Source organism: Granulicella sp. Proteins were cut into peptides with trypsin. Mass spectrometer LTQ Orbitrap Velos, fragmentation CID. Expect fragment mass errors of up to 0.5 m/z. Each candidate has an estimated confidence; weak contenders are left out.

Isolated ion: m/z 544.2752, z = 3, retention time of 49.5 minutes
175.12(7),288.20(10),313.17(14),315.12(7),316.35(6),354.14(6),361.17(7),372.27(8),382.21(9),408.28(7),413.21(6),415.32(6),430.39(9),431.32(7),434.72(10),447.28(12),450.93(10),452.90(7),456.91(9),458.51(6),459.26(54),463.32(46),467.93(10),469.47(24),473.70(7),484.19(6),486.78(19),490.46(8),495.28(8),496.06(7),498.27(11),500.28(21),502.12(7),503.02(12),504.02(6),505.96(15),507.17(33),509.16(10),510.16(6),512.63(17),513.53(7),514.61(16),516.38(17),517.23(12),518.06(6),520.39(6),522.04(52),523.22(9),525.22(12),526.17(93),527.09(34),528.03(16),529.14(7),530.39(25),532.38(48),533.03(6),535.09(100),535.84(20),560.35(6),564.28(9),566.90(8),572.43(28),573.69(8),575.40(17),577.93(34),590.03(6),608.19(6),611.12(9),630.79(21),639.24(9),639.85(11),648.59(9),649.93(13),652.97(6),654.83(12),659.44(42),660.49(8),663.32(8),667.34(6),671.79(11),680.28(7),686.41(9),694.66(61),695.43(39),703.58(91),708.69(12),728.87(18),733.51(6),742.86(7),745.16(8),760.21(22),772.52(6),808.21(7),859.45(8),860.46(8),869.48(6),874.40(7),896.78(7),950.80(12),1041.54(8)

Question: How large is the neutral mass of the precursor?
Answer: 1629.804 Da, found by subtracting 1.00728 from the m/z and multiplying the difference by 3.

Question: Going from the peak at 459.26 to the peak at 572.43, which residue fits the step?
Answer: It works out to 113.17, which fits leucine or isoleucine (L/I) (residue mass 113.08).

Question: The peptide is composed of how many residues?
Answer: Residues: 15.

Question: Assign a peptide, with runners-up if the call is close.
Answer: {"AYHDADADLSLIQAK": "95%"}

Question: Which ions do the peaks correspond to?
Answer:
* 354.14 = b3-18
* 372.27 = b3
* 430.39 = b8^2
* 459.26 = y4
* 486.78 = b9^2
* 530.39 = b10^2
* 572.43 = y5
* 577.93 = b11-18^2
* 630.79 = y12^2
* 659.44 = y6
* 660.49 = y6 iso1
* 742.86 = b14^2
* 772.52 = y7
* 859.45 = b8

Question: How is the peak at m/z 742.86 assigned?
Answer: The annotation at m/z 742.86 is b14^2, which stands for the first 14 residues (AYHDADADLSLIQA), charge 2+.

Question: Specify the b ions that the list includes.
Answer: b3, b8, b9, b10 and b14.